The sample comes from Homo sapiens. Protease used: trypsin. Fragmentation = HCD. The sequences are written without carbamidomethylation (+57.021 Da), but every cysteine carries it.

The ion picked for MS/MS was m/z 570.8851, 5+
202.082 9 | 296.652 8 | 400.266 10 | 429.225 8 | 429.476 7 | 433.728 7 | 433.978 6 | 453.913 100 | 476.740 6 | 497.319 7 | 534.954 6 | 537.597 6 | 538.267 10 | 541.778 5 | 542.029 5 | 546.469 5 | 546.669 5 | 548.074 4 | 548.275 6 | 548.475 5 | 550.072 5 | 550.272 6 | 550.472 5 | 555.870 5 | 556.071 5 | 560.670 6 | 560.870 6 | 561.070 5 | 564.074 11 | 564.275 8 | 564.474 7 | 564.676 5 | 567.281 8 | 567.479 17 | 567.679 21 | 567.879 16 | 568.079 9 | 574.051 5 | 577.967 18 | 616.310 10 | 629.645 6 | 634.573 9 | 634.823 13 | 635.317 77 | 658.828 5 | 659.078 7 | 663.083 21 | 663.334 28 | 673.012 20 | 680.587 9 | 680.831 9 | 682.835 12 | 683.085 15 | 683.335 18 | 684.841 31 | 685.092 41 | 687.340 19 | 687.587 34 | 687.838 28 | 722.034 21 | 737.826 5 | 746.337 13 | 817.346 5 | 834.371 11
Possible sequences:
* NSNNEKFIGDEKDKRPGSLETCRR (confidence 0.90)
Modifications: only the fixed ones | Matched intensity: 45% | Cleavages seen: 10 of 23 | Taxon: Homo sapiens | Measured neutral mass: 2849.389 Da
Fragment ions: {"y11 3+": 453.91, "y16 3+": 635.32, "y18 3+": 722.03, "precursor-NH3 5+ iso1": 567.68, "y17 3+": 673.01, "y14 3+": 577.97, "precursor-NH3 5+": 567.48, "precursor-NH3 5+ iso2": 567.88, "b13 2+": 746.34, "b7": 834.37, "y9 2+": 538.27, "b2": 202.08, "precursor-NH3 5+ iso3": 568.08, "y4 2+": 296.65, "precursor-H2O 5+": 567.28, "y23 5+ iso1": 548.28, "y13 3+": 534.95, "b13-NH3 2+": 737.83, "y23 5+ iso2": 548.48, "b7-NH3": 817.35, "y23 5+": 548.07}